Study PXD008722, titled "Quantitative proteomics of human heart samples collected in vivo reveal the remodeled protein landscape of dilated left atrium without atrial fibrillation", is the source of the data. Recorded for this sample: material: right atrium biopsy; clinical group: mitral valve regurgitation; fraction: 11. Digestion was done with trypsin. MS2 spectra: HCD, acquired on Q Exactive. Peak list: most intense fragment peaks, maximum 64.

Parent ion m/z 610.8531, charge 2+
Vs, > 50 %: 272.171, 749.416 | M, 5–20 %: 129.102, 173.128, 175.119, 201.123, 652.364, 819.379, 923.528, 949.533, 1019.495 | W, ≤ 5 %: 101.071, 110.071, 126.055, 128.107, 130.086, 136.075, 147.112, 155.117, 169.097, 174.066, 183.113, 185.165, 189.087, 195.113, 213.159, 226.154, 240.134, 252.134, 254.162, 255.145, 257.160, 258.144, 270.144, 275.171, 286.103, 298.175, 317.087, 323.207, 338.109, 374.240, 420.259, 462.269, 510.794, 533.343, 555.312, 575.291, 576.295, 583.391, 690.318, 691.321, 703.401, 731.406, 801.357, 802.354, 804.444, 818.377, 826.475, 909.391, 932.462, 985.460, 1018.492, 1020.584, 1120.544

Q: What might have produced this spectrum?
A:
  SLPPPKLTDPR (confidence 99%)

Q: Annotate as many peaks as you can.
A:
a2	173.128
y1	175.119
b2-H2O	183.113
int. PP	195.113
b2	201.123
int. PK	226.154
y2-H2O	254.162
y2-NH3	255.145
y2	272.171
b3	298.175
int. PPK	323.207
int. PPPK	420.259
y8(2+)	462.269
y9(2+)	510.794
int. PPPKL	533.343
int. PKLTD	555.312
int. PPKLTD	652.364
y7	826.475
y8	923.528
b9	949.533
y9	1020.584

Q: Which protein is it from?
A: NADH dehydrogenase [ubiquinone] 1 subunit C2 (NDUFC2, O95298), residues 19 to 29 (not unique: other genes encoding it, 1).